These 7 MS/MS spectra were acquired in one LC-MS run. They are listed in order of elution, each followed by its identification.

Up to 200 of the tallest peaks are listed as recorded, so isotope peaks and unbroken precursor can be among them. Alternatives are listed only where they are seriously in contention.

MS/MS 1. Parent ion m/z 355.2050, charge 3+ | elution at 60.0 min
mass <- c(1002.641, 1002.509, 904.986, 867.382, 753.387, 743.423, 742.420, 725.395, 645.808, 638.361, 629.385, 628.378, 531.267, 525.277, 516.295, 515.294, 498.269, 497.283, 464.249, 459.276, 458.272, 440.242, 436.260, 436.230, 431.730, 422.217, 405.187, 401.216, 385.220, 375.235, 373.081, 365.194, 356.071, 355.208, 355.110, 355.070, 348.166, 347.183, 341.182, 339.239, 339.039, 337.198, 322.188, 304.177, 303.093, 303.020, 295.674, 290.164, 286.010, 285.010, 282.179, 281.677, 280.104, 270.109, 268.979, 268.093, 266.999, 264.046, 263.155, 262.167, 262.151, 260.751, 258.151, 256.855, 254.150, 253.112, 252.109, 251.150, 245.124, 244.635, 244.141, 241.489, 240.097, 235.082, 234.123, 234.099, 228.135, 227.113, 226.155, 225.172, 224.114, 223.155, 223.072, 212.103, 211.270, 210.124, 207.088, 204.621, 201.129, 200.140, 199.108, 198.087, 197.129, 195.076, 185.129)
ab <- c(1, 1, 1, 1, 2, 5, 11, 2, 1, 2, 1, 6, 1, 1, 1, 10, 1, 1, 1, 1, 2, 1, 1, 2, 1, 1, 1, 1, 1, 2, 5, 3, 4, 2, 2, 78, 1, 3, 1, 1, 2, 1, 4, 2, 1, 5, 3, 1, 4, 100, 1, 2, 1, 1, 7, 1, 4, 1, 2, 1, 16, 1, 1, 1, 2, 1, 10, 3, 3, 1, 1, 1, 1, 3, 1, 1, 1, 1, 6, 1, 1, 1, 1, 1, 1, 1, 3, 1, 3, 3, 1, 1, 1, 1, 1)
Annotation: 185.129 (b2), 244.141 (y2-H2O), 245.124 (y2-NH3), 254.150 (IGT[-18.0106] internal), 258.151 (y5²⁺), 262.151 (y2), 263.155 (y2 isotope), 304.177 (b3-H2O), 322.188 (b3), 341.182 (GT[-18.0106]IS internal), 365.194 (IHN internal), 375.235 (y3), 422.217 (HNIG internal), 431.730 (y8-NH3²⁺), 436.230 (b4), 440.242 (y8²⁺), 458.272 (y4), 459.276 (y4 isotope), 497.283 (y5-H2O), 498.269 (y5-NH3), 515.294 (y5), 516.295 (y5 isotope), 628.378 (y6), 629.385 (y6 isotope), 725.395 (y7-NH3), 742.420 (y7), 743.423 (y7 isotope)
First choice: AIHNIGT[-18.0106]ISR
ID confidence: 90%
Lower-ranked matches: n/a
Molecular formula: C46H78N16O13; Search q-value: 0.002; Species: Chlorobaculum tepidum; Precursor neutral mass: 1062.593 Da

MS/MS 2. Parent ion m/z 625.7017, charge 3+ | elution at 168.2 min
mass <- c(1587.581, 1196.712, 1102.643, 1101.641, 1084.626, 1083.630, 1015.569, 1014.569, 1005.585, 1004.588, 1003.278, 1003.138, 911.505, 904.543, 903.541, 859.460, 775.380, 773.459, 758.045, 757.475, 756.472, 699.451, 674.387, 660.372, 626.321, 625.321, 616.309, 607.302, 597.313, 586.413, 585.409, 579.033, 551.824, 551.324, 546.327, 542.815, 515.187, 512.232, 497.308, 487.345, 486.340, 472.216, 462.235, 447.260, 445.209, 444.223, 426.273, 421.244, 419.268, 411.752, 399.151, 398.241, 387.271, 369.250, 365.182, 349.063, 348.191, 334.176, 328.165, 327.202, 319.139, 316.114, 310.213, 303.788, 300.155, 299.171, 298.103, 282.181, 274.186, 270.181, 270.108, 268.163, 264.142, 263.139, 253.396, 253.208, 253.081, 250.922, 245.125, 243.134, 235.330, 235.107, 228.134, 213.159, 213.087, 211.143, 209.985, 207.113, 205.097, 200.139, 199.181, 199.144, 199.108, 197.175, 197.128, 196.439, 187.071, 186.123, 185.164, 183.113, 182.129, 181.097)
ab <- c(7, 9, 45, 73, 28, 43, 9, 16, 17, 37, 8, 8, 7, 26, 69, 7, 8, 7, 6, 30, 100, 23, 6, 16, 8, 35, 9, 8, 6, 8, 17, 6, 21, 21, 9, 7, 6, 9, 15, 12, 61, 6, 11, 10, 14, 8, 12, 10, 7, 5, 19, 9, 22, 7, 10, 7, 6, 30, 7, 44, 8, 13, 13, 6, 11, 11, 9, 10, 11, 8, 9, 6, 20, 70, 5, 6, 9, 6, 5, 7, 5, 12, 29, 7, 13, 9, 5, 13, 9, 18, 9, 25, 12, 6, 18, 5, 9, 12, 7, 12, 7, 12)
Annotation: 181.097 (PT-H2O internal), 185.164 (VI-CO internal), 199.108 (PT internal), 199.144 (b2), 200.139 (VQ-CO internal), 205.097 (FG internal), 207.113 (AY-CO internal), 211.143 (LP internal), 213.159 (VI internal), 228.134 (VQ internal), 235.107 (AY internal), 274.186 (y2), 299.171 (QVA internal), 319.139 (FGN internal), 327.202 (b3), 334.176 (VAY internal), 348.191 (AYL internal), 387.271 (y3), 398.241 (VQVA internal), 426.273 (b4), 447.260 (VAYL internal), 462.235 (QVAY internal), 486.340 (y4), 487.345 (y4 isotope), 497.308 (b5), 542.815 (y10-NH3²⁺), 551.324 (y10²⁺), 551.824 (y10²⁺ isotope), 585.409 (y5), 586.413 (y5 isotope), 616.309 (PTFGNV internal), 660.372 (b6), 699.451 (y6), 756.472 (y7), 757.475 (y7 isotope), 773.459 (b7), 903.541 (y8), 904.543 (y8 isotope), 1004.588 (y9), 1005.585 (y9 isotope), 1083.630 (y10-H2O), 1084.626 (y10-H2O isotope), 1101.641 (y10), 1102.643 (y10 isotope), 1196.712 (y11-H2O)
First choice: VVQVAYLPTFGNVVIVR isolated at M+1
ID confidence: 99%
Lower-ranked matches: n/a
Molecular formula: C89H144N22O22; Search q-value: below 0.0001; Species: Chlorobaculum tepidum; Precursor neutral mass: 1874.083 Da (M+1 peak)

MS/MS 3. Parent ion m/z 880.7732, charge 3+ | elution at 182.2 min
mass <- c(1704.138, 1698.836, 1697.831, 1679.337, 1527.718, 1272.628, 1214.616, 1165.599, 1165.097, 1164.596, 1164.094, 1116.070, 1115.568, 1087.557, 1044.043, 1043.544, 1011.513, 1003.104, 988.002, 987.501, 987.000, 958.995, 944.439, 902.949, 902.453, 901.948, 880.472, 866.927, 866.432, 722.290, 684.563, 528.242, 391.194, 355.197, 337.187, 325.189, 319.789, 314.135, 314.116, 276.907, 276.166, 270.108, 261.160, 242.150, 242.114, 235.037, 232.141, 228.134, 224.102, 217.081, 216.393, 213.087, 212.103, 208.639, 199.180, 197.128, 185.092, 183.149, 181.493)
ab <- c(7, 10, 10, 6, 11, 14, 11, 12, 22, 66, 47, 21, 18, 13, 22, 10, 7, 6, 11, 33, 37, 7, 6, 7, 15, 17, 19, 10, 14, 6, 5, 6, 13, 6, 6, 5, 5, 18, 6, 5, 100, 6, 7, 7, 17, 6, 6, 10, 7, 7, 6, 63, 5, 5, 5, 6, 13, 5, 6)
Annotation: 185.092 (a2), 213.087 (b2), 217.081 (DT internal), 224.102 (PGS-H2O internal), 242.114 (PGS internal), 242.150 (GIA internal), 276.166 (y2), 314.135 (b3), 355.197 (PGSL internal), 391.194 (y3), 866.432 (y15²⁺), 866.927 (y15²⁺ isotope), 901.948 (y16²⁺), 902.453 (y16²⁺ isotope), 902.949 (y16²⁺ 2nd isotope), 944.439 (y8-NH3), 987.000 (y18²⁺), 987.501 (y18²⁺ isotope), 988.002 (y18²⁺ 2nd isotope), 1043.544 (y19²⁺), 1044.043 (y19²⁺ isotope), 1115.568 (y21²⁺), 1116.070 (y21²⁺ isotope), 1164.094 (y22²⁺), 1164.596 (y22²⁺ isotope), 1165.097 (y22²⁺ 2nd isotope), 1165.599 (y22²⁺ 3rd isotope), 1214.616 (y23²⁺)
First choice: PDTPGSLGIAISEAIEQAVERDDTR
ID confidence: 90%
Lower-ranked matches: n/a
Molecular formula: C110H182N32O43; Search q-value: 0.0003; Species: Chlorobaculum tepidum; Precursor neutral mass: 2639.298 Da

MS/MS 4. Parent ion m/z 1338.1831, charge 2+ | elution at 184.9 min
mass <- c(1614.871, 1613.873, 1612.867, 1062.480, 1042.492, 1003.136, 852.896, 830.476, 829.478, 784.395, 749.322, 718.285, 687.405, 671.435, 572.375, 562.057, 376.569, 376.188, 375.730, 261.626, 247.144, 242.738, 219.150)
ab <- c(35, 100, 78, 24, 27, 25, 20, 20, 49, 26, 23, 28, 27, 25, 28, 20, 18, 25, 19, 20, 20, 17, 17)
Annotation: 219.150 (a2), 247.144 (b2), 376.188 (b3), 572.375 (y5), 687.405 (y6), 718.285 (b6-NH3), 829.478 (y8), 830.476 (y8 isotope), 1062.480 (b9), 1612.867 (y15), 1613.873 (y15 isotope), 1614.871 (y15 2nd isotope)
First choice: VFEMNNVEVPVSWSQVAADILAQK isolated at M+1
ID confidence: 90%
Lower-ranked matches: n/a
Molecular formula: C120H188N30O37S; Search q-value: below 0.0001; Species: Chlorobaculum tepidum; Precursor neutral mass: 2674.352 Da (M+1 peak)

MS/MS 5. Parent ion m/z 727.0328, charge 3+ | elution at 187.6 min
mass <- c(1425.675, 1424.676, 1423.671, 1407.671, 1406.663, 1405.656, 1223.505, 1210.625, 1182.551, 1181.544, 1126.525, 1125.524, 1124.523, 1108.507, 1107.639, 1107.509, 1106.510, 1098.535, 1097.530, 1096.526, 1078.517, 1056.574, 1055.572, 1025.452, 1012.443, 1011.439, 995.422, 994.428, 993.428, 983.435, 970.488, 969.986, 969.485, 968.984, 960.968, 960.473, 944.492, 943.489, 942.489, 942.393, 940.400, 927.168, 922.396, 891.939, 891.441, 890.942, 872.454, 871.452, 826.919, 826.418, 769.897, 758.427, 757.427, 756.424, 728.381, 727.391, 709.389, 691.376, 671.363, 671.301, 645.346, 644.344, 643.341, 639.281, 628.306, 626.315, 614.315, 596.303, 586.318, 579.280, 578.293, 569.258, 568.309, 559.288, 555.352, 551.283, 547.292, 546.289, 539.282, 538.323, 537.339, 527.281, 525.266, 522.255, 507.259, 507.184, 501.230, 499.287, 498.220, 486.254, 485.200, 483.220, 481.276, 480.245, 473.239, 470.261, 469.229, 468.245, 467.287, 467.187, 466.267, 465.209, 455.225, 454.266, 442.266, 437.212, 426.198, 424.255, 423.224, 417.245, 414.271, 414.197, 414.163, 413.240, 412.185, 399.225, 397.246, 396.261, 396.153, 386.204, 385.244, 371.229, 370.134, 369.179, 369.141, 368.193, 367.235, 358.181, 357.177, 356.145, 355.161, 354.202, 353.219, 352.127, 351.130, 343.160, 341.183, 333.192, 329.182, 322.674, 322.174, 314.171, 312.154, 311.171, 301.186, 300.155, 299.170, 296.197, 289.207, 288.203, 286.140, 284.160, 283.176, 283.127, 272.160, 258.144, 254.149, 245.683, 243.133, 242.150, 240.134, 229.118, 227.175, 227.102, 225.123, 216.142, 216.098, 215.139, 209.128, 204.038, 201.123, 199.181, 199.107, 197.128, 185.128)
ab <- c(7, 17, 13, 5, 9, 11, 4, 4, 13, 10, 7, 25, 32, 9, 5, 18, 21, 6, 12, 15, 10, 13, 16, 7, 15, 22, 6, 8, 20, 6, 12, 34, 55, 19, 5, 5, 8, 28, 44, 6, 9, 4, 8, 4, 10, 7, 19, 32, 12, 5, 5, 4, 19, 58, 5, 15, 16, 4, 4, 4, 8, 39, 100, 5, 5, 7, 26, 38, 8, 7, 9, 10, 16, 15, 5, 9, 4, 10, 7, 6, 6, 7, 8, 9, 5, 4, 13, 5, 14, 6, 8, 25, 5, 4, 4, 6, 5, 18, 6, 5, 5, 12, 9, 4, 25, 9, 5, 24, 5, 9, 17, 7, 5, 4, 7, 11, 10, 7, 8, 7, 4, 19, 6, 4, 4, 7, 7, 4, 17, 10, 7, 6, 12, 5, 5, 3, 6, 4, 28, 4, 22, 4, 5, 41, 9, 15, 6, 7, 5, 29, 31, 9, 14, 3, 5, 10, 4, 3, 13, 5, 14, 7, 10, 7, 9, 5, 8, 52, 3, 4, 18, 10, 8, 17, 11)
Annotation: 209.128 (y3²⁺), 215.139 (a2), 216.142 (a2 isotope), 225.123 (b2-H2O), 243.133 (b2), 272.160 (a3), 286.140 (GVE internal), 288.203 (y2), 289.207 (y2 isotope), 300.155 (b3), 322.174 (y5²⁺), 322.674 (y5²⁺ isotope), 343.160 (VEN internal), 352.127 (FE[+21.9819]A-H2O internal), 356.145 (PEE internal), 370.134 (FE[+21.9819]A internal), 371.229 (a4), 399.225 (b4), 413.240 (LIAD internal), 417.245 (y3), 469.229 (IPEE internal), 483.220 (FE[+21.9819]AL internal), 546.289 (y4), 547.292 (y4 isotope), 626.315 (y5-NH3), 643.341 (y5), 644.344 (y5 isotope), 645.346 (y5 2nd isotope), 756.424 (y6), 757.427 (y6 isotope), 758.427 (y6 2nd isotope), 826.418 (y14²⁺), 871.452 (y7), 872.454 (y7 isotope), 890.942 (y15²⁺), 891.441 (y15²⁺ isotope), 891.939 (y15²⁺ 2nd isotope), 922.396 (b8-H2O), 940.400 (b8), 942.489 (y8), 943.489 (y8 isotope), 944.492 (y8 2nd isotope), 960.473 (y17-NH3²⁺), 960.968 (y17-NH3²⁺ isotope), 968.984 (y17²⁺), 993.428 (b9-H2O), 994.428 (b9-H2O isotope), 1011.439 (b9), 1012.443 (b9 isotope), 1055.572 (y9), 1056.574 (y9 isotope), 1096.526 (a10), 1097.530 (a10 isotope), 1098.535 (a10 2nd isotope), 1106.510 (b10-H2O), 1107.509 (b10-H2O isotope), 1108.507 (b10-H2O 2nd isotope), 1124.523 (b10), 1125.524 (b10 isotope), 1126.525 (b10 2nd isotope), 1405.656 (b13-H2O), 1406.663 (b13-H2O isotope), 1407.671 (b13-H2O 2nd isotope), 1423.671 (b13), 1424.676 (b13 isotope), 1425.675 (b13 2nd isotope)
First choice: EIGVENFEALIADIPEEIR plus a sodium ion in place of a proton (+21.982 Da), site not determined
ID confidence: 90%
Lower-ranked matches: n/a
Species: Chlorobaculum tepidum; Precursor neutral mass: 2178.077 Da

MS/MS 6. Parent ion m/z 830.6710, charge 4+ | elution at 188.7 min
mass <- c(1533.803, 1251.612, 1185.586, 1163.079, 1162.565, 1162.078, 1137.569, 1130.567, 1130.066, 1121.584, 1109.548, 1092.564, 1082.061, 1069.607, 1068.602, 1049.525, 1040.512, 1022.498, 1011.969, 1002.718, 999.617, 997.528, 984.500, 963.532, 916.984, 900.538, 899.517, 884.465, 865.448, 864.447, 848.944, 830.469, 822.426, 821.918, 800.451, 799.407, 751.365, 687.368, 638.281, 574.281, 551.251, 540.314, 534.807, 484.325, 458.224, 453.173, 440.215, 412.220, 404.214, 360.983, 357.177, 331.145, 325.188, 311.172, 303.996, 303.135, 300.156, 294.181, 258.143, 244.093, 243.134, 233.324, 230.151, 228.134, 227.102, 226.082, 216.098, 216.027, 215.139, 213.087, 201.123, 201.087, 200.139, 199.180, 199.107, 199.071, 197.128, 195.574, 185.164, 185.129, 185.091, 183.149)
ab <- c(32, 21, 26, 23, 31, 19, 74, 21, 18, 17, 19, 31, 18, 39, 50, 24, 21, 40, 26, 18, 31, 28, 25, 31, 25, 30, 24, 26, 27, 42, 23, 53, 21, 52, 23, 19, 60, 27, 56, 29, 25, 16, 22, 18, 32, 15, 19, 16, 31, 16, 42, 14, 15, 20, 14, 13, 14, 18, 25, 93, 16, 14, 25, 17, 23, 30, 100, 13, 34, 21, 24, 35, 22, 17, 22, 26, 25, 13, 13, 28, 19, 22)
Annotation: 216.098 (a2), 226.082 (b2-H2O), 228.134 (AVG internal), 244.093 (b2), 258.143 (y2-H2O), 300.156 (EAV internal), 311.172 (PVN internal), 357.177 (b3), 404.214 (y4), 412.220 (PVNT internal), 440.215 (b4-H2O), 458.224 (b4), 551.251 (y5), 574.281 (y6-CH4SO), 638.281 (y6), 687.368 (y7-CH4SO), 751.365 (y7), 799.407 (y15²⁺), 800.451 (y8-CH4SO), 848.944 (y16²⁺), 864.447 (y8), 865.448 (y8 isotope), 884.465 (y17²⁺), 899.517 (y9-CH4SO), 984.500 (y19²⁺), 997.528 (b9), 1022.498 (b19²⁺), 1040.512 (y20-NH3²⁺), 1092.564 (y10), 1130.066 (y22-CH4SO²⁺), 1130.567 (y22-CH4SO²⁺ isotope), 1162.078 (y22²⁺)
First choice: NELTKPVNTPEEAEAVGIELAEVLLSM[+15.9949]GAEK, carrying a sodium ion in place of a proton (+21.982 Da) at an undetermined site
ID confidence: 90%
Lower-ranked matches: n/a
Species: Chlorobaculum tepidum; Precursor neutral mass: 3318.655 Da

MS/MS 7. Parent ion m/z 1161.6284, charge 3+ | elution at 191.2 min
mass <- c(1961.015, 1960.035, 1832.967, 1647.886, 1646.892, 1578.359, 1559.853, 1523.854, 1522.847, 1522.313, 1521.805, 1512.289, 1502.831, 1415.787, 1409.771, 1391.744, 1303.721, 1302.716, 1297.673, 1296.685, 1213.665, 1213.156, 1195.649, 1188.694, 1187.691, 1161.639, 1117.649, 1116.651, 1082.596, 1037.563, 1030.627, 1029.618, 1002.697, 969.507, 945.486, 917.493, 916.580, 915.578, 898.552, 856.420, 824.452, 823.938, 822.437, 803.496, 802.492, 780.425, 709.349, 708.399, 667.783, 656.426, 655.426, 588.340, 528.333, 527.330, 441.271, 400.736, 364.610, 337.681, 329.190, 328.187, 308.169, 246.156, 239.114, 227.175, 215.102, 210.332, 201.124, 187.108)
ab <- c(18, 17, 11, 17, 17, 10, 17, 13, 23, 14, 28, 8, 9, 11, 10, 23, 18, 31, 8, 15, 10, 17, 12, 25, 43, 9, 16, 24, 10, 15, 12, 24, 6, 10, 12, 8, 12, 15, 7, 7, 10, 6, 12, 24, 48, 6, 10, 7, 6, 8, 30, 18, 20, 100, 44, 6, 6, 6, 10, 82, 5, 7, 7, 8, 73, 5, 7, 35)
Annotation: 187.108 (a2), 201.124 (SL internal), 215.102 (b2), 227.175 (IL internal), 239.114 (HT internal), 246.156 (y2), 328.187 (b3), 329.190 (b3 isotope), 441.271 (b4), 527.330 (y5), 528.333 (y5 isotope), 588.340 (b5), 655.426 (y6), 656.426 (y6 isotope), 708.399 (y13²⁺), 780.425 (y15²⁺), 802.492 (y7), 803.496 (y7 isotope), 898.552 (y8-NH3), 915.578 (y8), 916.580 (y8 isotope), 917.493 (a8), 945.486 (b8), 1029.618 (y9), 1030.627 (y9 isotope), 1116.651 (y10), 1117.649 (y10 isotope), 1187.691 (y11), 1188.694 (y11 isotope), 1296.685 (b11), 1302.716 (y12), 1303.721 (y12 isotope), 1391.744 (b12-H2O), 1409.771 (b12), 1502.831 (y14), 1512.289 (y30-H2O²⁺), 1522.847 (b13), 1523.854 (b13 isotope), 1559.853 (y15), 1646.892 (y16), 1647.886 (y16 isotope), 1960.035 (y21)
First choice: DVILFIDELHTIIGAGGASGSLDASNIFKPALAR isolated at M+1
ID confidence: 99%
Lower-ranked matches: n/a
Molecular formula: C157H253N41O48; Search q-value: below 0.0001; Species: Chlorobaculum tepidum; Precursor neutral mass: 3481.863 Da (M+1 peak)

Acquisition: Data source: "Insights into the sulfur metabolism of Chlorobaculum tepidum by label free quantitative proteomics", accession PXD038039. Origin (species): Chlorobaculum tepidum TLS. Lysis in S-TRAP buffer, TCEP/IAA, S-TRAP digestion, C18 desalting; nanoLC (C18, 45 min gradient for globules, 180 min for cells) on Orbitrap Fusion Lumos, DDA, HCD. Cleavage enzyme: trypsin. Frag. method: HCD.